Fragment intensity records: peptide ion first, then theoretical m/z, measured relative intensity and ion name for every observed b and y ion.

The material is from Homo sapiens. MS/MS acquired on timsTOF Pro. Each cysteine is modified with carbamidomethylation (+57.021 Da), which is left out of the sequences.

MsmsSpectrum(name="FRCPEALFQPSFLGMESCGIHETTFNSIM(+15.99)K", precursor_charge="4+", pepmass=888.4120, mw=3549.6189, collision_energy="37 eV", ions=[(874.424, 100, "b7"), (761.340, 72, "b6"), (979.426, 58, "y17^2"), (1021.492, 55, "b8"), (1201.545, 50, "y21^2"), (575.279, 43, "b9^2"), (381.174, 42, "b6^2"), (511.250, 40, "b8^2"), (1035.968, 37, "y18^2"), (1149.551, 36, "b9"), (690.303, 27, "b5"), (623.805, 25, "b10^2"), (740.856, 22, "b12^2"), (437.716, 21, "b7^2"), (494.264, 18, "y4"), (950.916, 17, "y16^2"), (1153.019, 15, "y20^2"), (820.874, 12, "y14^2"), (1109.502, 12, "y19^2"), (667.322, 12, "b11^2"), (428.715, 11, "y7^2"), (378.191, 11, "y6^2"), (1395.650, 9, "y24^2"), (294.148, 8, "y2"), (697.343, 8, "y12^2"), (407.232, 8, "y3"), (955.950, 8, "b16^2"), (825.909, 8, "b14^2"), (1265.574, 7, "y22^2"), (957.471, 7, "y8"), (1223.573, 7, "y10"), (755.376, 7, "y6"), (608.307, 7, "y5"), (479.239, 6, "y8^2"), (1339.108, 6, "y23^2"), (1480.704, 6, "b12"), (856.423, 6, "y7"), (1164.534, 6, "b20^2"), (668.832, 6, "y11^2"), (464.207, 6, "b3"), (777.358, 6, "y13^2"), (885.395, 6, "y15^2"), (797.398, 5, "b13^2"), (304.177, 5, "b2"), (345.655, 5, "b5^2"), (891.429, 5, "b15^2"), (612.290, 5, "y10^2"), (1086.514, 5, "y9"), (1393.678, 5, "y12"), (1336.657, 4, "y11"), (1348.109, 3, "b23^2"), (561.260, 3, "b4"), (999.466, 3, "b17^2"), (1333.636, 1, "b11")])

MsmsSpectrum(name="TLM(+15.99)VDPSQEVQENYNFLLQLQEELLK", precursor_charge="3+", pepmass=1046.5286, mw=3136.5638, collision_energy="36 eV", ions=[(373.281, 100, "y3"), (872.509, 87, "y7"), (502.324, 80, "y4"), (500.787, 68, "y8^2"), (576.270, 62, "b5"), (888.413, 56, "b8"), (1244.583, 56, "b11"), (1339.171, 47, "y22^2"), (631.366, 47, "y5"), (1125.586, 42, "y18^2"), (759.425, 42, "y6"), (461.243, 38, "b4"), (687.406, 35, "y11^2"), (1373.625, 30, "b12"), (1116.524, 27, "b10"), (1113.651, 24, "y9"), (362.174, 19, "b3"), (1000.567, 12, "y8")])

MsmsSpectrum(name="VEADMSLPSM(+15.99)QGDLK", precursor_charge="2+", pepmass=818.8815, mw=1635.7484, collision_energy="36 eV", ions=[(415.182, 100, "b4"), (229.118, 88, "b2"), (1091.540, 83, "y10"), (432.245, 67, "y4"), (891.424, 63, "y8"), (633.255, 54, "b6"), (746.339, 54, "b7"), (707.339, 51, "y6"), (560.304, 50, "y5"), (1077.459, 35, "b10"), (1004.508, 34, "y9"), (546.223, 28, "b5"), (794.371, 28, "y7")])

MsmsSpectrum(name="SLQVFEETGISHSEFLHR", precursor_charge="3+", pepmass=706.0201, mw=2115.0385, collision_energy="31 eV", ions=[(572.330, 100, "y4"), (312.178, 94, "y2"), (591.804, 92, "y10^2"), (788.405, 89, "y6"), (642.328, 82, "y11^2"), (329.182, 81, "b3"), (771.371, 80, "y13^2"), (894.439, 74, "y15^2"), (1125.580, 73, "y9"), (991.473, 67, "b9"), (844.905, 66, "y14^2"), (428.250, 60, "b4"), (706.849, 53, "y12^2"), (846.399, 51, "b15^2"), (704.361, 49, "b6"), (772.865, 48, "b14^2"), (1012.496, 47, "y8"), (1182.601, 40, "y10"), (958.469, 39, "y16^2")])

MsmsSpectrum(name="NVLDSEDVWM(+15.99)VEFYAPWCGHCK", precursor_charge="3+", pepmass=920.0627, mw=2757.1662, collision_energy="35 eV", ions=[(307.143, 100, "y2"), (993.428, 97, "y15^2"), (850.855, 96, "y13^2"), (214.119, 79, "b2"), (661.254, 79, "y5"), (442.230, 78, "b4"), (847.334, 74, "y6"), (872.400, 72, "b8"), (529.262, 66, "b5"), (944.387, 65, "y7"), (658.304, 63, "b6"), (943.894, 57, "y14^2"), (1050.942, 54, "y16^2"), (1216.493, 52, "y19^2"), (327.203, 51, "b3"), (1273.035, 50, "y20^2"), (501.224, 46, "y4"), (773.331, 45, "b7"), (1115.463, 38, "y17^2")])